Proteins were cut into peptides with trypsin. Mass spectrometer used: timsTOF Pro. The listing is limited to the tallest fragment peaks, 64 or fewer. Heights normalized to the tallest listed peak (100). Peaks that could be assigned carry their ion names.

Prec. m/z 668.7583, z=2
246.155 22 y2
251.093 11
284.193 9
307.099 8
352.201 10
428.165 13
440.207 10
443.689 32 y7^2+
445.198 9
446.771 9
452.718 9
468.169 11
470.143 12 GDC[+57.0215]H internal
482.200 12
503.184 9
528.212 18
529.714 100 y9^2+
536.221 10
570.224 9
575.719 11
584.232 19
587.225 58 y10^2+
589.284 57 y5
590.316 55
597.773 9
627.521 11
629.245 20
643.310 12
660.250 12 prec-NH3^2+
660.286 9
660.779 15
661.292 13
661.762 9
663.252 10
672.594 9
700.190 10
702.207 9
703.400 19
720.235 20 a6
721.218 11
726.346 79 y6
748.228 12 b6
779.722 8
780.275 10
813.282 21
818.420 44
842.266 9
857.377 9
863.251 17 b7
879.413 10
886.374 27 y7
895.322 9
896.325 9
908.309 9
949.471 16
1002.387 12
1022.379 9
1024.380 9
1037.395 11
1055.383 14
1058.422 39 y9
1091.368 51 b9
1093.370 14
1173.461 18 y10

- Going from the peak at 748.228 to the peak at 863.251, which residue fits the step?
  Here the gap is 115.023, a match for aspartate (D) with its residue mass of 115.027.

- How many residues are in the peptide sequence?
  11 residues in total.

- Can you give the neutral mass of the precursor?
  Subtract 1.00728 from the m/z and multiply the result by 2: 1335.502 Da.

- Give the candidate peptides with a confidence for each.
  YDGDC[+57.0215]HDLDAR
Reliability: 0.99

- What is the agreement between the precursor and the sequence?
  Taking 668.7648 as the calculated m/z, the error equals -9.7 ppm.